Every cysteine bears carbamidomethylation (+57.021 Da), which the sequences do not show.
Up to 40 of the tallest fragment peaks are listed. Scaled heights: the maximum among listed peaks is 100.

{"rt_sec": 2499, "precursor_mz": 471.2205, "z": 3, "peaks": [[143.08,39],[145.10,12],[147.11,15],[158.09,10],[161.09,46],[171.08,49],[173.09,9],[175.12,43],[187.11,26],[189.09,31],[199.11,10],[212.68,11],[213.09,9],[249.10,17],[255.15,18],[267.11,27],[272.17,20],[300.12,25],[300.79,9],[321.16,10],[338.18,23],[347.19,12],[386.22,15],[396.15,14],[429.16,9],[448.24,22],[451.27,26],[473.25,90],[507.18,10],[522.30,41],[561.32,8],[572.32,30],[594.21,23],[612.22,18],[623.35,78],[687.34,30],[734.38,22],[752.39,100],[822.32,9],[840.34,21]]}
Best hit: EHEESLDVSNPR, high, 99%
Mods: none; Formula: C57H90N18O24; Calculated mass: 1410.6375 Da; Error: +1.5 ppm; Backbone bonds with an ion: 9 of 11; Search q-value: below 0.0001
Fragment annotation: 473.25: y4, 175.12: y1, 687.34: y6, 572.32: y5, 267.11: b2, 594.21: b5-18, 840.34: b7, 272.17: y2, 612.22: b5, 255.15: y2-17, 249.10: b2-18, 386.22: y3, 396.15: b3, 158.09: y1-17, 507.18: b4-18, 822.32: b7-18

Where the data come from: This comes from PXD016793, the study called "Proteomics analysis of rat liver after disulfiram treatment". Sample origin: Rattus norvegicus. Sample conditions: strain: Sprague-Dawley; material: liver; treatment: disulfiram; dose: 100 mg/kg body weight; medium: standard diet; time: 12 weeks. Enzyme used for proteolysis: trypsin. Mass spectrometer: Q Exactive. Fragmentation method: HCD.